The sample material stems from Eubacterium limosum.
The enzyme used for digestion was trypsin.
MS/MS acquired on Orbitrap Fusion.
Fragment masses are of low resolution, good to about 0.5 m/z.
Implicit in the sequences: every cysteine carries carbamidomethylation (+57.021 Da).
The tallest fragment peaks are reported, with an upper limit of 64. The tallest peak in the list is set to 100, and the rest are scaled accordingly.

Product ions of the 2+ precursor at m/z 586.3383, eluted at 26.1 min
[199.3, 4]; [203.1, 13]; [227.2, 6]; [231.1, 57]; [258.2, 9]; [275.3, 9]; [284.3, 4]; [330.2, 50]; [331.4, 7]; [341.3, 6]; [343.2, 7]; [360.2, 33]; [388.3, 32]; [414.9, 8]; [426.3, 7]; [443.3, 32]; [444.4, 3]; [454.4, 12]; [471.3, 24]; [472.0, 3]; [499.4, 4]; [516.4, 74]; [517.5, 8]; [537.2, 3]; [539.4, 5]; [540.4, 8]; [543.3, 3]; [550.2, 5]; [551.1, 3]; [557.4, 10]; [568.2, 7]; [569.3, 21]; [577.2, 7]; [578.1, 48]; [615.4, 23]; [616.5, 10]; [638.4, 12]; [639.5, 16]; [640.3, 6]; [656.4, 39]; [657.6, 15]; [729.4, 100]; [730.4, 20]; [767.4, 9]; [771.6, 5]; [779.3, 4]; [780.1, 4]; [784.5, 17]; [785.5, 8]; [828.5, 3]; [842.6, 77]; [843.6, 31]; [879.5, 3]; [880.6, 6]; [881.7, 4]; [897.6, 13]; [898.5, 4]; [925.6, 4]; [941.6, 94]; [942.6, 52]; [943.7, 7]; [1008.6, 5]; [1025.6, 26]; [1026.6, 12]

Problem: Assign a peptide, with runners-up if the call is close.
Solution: TEVINVQLQK
Posterior probability: 99%
Could also be: n/a

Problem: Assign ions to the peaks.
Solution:
- 203.1: a2+
- 231.1: b2+
- 258.2: y2-NH3+
- 275.3: y2+
- 330.2: b3+
- 388.3: y3+
- 443.3: b4+
- 444.4: b4+ 13C
- 471.3: y8++
- 499.4: y4-NH3+
- 516.4: y4+
- 517.5: y4+ 13C
- 539.4: b5-H2O+
- 540.4: b5-NH3+
- 557.4: b5+
- 615.4: y5+
- 616.5: y5+ 13C
- 638.4: b6-H2O+
- 639.5: b6-NH3+
- 640.3: b6-NH3+ 13C
- 656.4: b6+
- 657.6: b6+ 13C
- 729.4: y6+
- 730.4: y6+ 13C
- 767.4: b7-NH3+
- 784.5: b7+
- 785.5: b7+ 13C
- 842.6: y7+
- 843.6: y7+ 13C
- 879.5: b8-H2O+
- 880.6: b8-NH3+
- 881.7: b8-NH3+ 13C
- 897.6: b8+
- 898.5: b8+ 13C
- 941.6: y8+
- 942.6: y8+ 13C
- 1008.6: b9-NH3+
- 1025.6: b9+
- 1026.6: b9+ 13C

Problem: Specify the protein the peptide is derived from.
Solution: G5 domain-containing protein (B2M23_04100, A0AAC9QSG2), residues 60 to 69 (not unique: other genes encoding it, 1).

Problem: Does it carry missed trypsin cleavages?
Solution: No missed cleavages.

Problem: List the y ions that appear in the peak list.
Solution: y2, y3, y4, y5, y6, y7 and y8.